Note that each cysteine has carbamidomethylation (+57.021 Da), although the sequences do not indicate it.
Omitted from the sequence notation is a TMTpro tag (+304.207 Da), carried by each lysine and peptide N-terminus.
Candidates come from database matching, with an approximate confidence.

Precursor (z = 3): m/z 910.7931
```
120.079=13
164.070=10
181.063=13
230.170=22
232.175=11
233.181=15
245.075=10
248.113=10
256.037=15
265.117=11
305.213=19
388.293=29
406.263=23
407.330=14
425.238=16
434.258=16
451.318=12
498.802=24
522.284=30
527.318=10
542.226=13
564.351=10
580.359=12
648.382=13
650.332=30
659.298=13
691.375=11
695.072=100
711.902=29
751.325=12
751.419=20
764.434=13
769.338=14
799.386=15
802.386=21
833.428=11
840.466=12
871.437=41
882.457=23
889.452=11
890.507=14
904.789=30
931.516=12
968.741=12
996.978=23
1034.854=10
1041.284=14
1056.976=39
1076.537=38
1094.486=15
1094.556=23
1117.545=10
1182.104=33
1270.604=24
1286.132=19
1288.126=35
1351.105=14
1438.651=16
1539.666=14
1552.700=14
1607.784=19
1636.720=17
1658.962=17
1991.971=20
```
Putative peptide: EMKPPTSQEEWEAEFQR
Estimated confidence: probable
Modified residues: only the fixed ones
Explained intensity: 19%
Bond coverage: 7 of 16
Protein match: Heme A synthase COX15 (COX15, Q7KZN9)
Location: 107-123
Organism: Homo sapiens
Stretches of unproven order: M2-P4, S7-E9, E10-E12, E14-R17
Identified fragments:
```
120.079=13 (imm. F)
164.070=10 (n/a)
181.063=13 (n/a)
230.170=22 (n/a)
232.175=11 (n/a)
233.181=15 (n/a)
245.075=10 (n/a)
248.113=10 (n/a)
256.037=15 (n/a)
265.117=11 (n/a)
305.213=19 (cleaved tag)
388.293=29 (n/a)
406.263=23 (a1)
407.330=14 (n/a)
425.238=16 (n/a)
434.258=16 (b1)
451.318=12 (n/a)
498.802=24 (n/a)
522.284=30 (n/a)
527.318=10 (n/a)
542.226=13 (n/a)
564.351=10 (n/a)
580.359=12 (n/a)
648.382=13 (n/a)
650.332=30 (y5)
659.298=13 (n/a)
691.375=11 (n/a)
695.072=100 (n/a)
711.902=29 (n/a)
751.325=12 (n/a)
751.419=20 (n/a)
764.434=13 (n/a)
769.338=14 (n/a)
799.386=15 (n/a)
802.386=21 (n/a)
833.428=11 (n/a)
840.466=12 (n/a)
871.437=41 (n/a)
882.457=23 (n/a)
889.452=11 (n/a)
890.507=14 (n/a)
904.789=30 (precursor-H2O+++)
931.516=12 (n/a)
968.741=12 (n/a)
996.978=23 (n/a)
1034.854=10 (n/a)
1041.284=14 (n/a)
1056.976=39 (n/a)
1076.537=38 (b13++)
1094.486=15 (y8)
1094.556=23 (n/a)
1117.545=10 (n/a)
1182.104=33 (n/a)
1270.604=24 (n/a)
1286.132=19 (n/a)
1288.126=35 (n/a)
1351.105=14 (n/a)
1438.651=16 (y11)
1539.666=14 (y12)
1552.700=14 (n/a)
1607.784=19 (n/a)
1636.720=17 (y13)
1658.962=17 (n/a)
1991.971=20 (n/a)
```

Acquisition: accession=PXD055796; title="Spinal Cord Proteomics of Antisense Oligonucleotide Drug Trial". Biological source: Homo sapiens. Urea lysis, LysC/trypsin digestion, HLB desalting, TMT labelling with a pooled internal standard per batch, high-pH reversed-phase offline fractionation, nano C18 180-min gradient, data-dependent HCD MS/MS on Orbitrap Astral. Sample details: run type: fraction series; material: spinal cord tissue; extract: high-pH reversed-phase peptide fraction; fraction: 60. Protease for the digest: trypsin. The measurements used Orbitrap Astral as the mass spectrometer and HCD for fragmentation.